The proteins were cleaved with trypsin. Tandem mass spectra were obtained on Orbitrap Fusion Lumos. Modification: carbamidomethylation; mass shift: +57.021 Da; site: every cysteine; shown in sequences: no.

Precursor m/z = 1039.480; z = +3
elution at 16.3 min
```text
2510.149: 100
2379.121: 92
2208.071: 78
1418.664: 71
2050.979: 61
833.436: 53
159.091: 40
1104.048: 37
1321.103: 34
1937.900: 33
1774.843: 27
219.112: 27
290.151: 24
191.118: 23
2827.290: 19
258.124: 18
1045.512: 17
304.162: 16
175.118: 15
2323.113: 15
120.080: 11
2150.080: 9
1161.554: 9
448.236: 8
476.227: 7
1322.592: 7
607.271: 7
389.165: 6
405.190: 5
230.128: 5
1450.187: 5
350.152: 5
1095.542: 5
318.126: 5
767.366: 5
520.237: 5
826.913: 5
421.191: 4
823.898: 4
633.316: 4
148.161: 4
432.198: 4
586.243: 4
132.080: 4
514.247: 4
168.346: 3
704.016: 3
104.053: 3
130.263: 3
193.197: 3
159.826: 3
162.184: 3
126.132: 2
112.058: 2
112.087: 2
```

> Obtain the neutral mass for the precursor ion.
3115.418 Da, from (m/z − 1.00728) × 3.

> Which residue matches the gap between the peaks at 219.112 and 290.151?
The gap equals 71.039 and corresponds to alanine (A), which has a residue mass of 71.037.

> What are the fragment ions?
{"175.118": "y1 +R", "304.162": "y2 +E", "520.237": "y4 +SE", "633.316": "y5 +L", "833.436": "y7 +SL", "1045.512": "y9 +PD", "1418.664": "y12 +CGR", "823.898": "y14++ +LD", "1774.843": "y16 +GA", "1937.900": "y17 +Y", "2050.979": "y18 +L", "2150.080": "y19 +V", "1104.048": "y20++ +G", "1161.554": "y21++ +D", "2379.121": "y22 +G", "2510.149": "y23 +M", "1321.103": "y24++ +M", "2827.290": "y25 +W", "219.112": "b2 +AF", "290.151": "b3 +A", "476.227": "b4 +W", "607.271": "b5 +M", "514.247": "y9-H2O++", "1095.542": "y20-NH3++", "191.118": "a2", "448.236": "a4", "230.128": "AW-CO internal", "258.124": "AW internal", "318.126": "WM internal", "389.165": "AWM internal", "405.190": "FAW internal", "104.053": "imm M", "112.087": "imm R-NH3", "120.080": "imm F", "159.091": "imm W"}

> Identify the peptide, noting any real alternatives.
- AFAWMMGDGVLYGALDCGRPDSLLSEER: 99%